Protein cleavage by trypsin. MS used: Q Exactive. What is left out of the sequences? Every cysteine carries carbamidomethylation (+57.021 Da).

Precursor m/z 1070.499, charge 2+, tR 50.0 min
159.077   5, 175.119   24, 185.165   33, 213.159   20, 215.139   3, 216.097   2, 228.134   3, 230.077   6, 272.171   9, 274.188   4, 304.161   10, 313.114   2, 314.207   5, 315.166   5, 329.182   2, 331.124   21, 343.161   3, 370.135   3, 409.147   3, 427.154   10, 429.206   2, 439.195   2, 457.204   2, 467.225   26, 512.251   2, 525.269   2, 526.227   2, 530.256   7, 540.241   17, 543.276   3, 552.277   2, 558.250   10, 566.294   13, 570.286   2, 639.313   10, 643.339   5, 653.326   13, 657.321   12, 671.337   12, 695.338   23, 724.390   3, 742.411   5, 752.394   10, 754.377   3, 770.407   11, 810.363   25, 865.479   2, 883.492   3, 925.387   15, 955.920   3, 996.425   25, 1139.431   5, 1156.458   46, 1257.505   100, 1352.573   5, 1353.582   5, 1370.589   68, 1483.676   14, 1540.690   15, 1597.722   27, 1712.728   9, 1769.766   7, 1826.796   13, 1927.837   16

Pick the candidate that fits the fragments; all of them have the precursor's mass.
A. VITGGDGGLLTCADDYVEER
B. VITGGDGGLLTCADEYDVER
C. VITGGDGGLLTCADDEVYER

C

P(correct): 99%
Marked peaks: [(159.077, "int. TG"), (175.119, "y1"), (185.165, "a2"), (213.159, "b2"), (215.139, "int. IT"), (216.097, "int. TGG"), (228.134, "int. GGL"), (230.077, "int. GGD"), (304.161, "y2"), (314.207, "b3"), (329.182, "int. ITGG"), (331.124, "int. TGGD"), (343.161, "int. DGGL"), (467.225, "y3"), (525.269, "b6-H2O"), (543.276, "b6"), (566.294, "y4"), (639.313, "b8-H2O"), (657.321, "b8"), (695.338, "y5"), (742.411, "a9"), (752.394, "b9-H2O"), (770.407, "b9"), (810.363, "y6"), (865.479, "b10-H2O"), (883.492, "b10"), (925.387, "y7"), (996.425, "y8"), (1139.431, "y9-NH3"), (1156.458, "y9"), (1257.505, "y10"), (1352.573, "y11-H2O"), (1353.582, "y11-H2O iso1"), (1370.589, "y11"), (1483.676, "y12"), (1540.690, "y13"), (1597.722, "y14"), (1712.728, "y15"), (1769.766, "y16"), (1826.796, "y17"), (1927.837, "y18")]